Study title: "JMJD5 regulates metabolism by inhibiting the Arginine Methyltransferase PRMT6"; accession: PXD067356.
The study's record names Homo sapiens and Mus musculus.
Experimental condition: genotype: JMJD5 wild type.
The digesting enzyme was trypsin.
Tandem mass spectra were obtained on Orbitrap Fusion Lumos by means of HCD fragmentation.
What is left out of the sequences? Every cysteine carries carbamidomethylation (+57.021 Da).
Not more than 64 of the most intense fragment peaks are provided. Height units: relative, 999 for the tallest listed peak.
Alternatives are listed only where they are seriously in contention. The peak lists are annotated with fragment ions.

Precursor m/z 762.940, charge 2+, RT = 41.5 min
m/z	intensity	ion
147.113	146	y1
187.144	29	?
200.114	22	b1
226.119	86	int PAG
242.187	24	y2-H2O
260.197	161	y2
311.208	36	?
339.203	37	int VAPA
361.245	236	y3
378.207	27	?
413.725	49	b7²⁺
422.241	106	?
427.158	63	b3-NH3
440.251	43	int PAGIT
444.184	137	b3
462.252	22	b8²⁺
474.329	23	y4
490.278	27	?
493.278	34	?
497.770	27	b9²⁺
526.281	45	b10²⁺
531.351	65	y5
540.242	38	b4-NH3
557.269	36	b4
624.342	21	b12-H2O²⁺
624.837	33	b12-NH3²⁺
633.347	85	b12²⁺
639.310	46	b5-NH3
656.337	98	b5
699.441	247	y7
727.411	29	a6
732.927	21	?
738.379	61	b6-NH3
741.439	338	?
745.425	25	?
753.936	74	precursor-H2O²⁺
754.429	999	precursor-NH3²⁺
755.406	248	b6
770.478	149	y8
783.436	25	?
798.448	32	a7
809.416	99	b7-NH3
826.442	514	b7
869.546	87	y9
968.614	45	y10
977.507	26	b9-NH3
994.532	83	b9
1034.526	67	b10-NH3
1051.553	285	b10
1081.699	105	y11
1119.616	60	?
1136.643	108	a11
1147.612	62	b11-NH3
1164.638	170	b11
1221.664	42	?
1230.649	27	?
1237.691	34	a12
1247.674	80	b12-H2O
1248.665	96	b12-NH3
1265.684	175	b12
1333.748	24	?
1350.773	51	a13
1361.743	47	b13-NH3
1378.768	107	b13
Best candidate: (+43.01)-REDLVVAPAGITLK
Conf.: 0.85
Next best: another sequence or form - 0.15
Modifications: carbamylation on the N-terminus
Formula: C67H117N19O21
Calculated monoisotopic mass: 1523.8671 Da
Explained intensity: 87%
Cleavages seen: 12 of 13
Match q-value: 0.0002
From protein: Inosine-5'-monophosphate dehydrogenase 2 (IMPDH2, P12268)
Observed mass: 1523.865 Da